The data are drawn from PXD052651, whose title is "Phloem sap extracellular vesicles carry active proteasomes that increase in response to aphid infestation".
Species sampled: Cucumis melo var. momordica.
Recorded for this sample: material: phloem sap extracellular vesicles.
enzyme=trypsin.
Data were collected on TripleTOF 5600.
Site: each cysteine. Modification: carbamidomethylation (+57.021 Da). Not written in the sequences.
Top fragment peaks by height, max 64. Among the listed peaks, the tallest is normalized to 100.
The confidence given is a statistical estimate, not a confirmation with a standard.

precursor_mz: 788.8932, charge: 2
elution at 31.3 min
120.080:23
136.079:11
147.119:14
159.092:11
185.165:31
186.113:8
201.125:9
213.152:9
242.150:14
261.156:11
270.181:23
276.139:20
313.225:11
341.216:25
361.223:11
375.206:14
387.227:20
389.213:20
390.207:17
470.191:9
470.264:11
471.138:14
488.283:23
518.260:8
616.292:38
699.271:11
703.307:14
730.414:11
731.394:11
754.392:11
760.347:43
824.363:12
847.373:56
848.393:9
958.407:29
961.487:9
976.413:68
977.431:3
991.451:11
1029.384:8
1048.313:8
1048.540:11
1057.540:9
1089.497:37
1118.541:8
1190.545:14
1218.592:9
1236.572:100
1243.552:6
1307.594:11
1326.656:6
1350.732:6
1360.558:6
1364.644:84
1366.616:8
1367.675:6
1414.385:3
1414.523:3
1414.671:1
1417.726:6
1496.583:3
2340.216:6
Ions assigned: 261.156 y2 +NK | 616.292 y5 +PEE | 760.347 y7 +GS | 847.373 y8 +S | 976.413 y9 +E | 1089.497 y10 +L | 1236.572 y11 +F | 1307.594 y12 +A | 1364.644 y13 +G | 270.181 b3 +VLG | 341.216 b4 +A | 488.283 b5 +F | 730.414 b7 +LE | 961.487 b10 +SGS | 958.407 y9-H2O | 185.165 a2 | 242.150 LGA internal | 120.080 imm. F
Leading candidate: VLGAFLESGSPEENK, probability 99%
Elemental formula: C69H109N17O25 | Mass error: -3.9 ppm | Explained intensity: 60% | Species: Cucumis melo | Neutral mass: 1575.772 Da | Order taken from the database: V1-L2, G9-S10, P11-E13, N14-K15